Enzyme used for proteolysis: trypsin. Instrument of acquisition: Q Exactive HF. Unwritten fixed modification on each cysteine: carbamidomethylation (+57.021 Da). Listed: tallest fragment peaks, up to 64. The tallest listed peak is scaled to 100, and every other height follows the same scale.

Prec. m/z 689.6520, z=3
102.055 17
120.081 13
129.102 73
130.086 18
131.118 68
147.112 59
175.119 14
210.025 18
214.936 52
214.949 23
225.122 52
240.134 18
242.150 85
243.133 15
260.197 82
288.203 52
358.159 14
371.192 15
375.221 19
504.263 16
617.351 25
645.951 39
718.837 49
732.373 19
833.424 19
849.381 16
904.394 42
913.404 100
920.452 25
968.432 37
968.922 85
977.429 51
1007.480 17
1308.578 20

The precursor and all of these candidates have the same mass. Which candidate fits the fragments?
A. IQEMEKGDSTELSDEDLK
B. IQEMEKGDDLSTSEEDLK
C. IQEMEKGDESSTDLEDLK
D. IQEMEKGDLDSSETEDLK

Best fit: C
The matched b and y ions number 11 for A, 11 for B, 16 for C and 11 for D.

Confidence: very high
Assigned peaks:
imm. E: 102.055
y1-H2O: 129.102
y1-NH3: 130.086
y1: 147.112
b2-NH3: 225.122
b2: 242.150
internal-LE: 243.133
y2: 260.197
internal-DLE: 358.159
b3: 371.192
y3: 375.221
y4: 504.263
y5: 617.351
y13++: 718.837
y6: 732.373
y7: 833.424
b16++: 904.394
y16++: 913.404
y8: 920.452
y17-H2O++: 968.432
y17-NH3++: 968.922
y17++: 977.429
y9: 1007.480
y12: 1308.578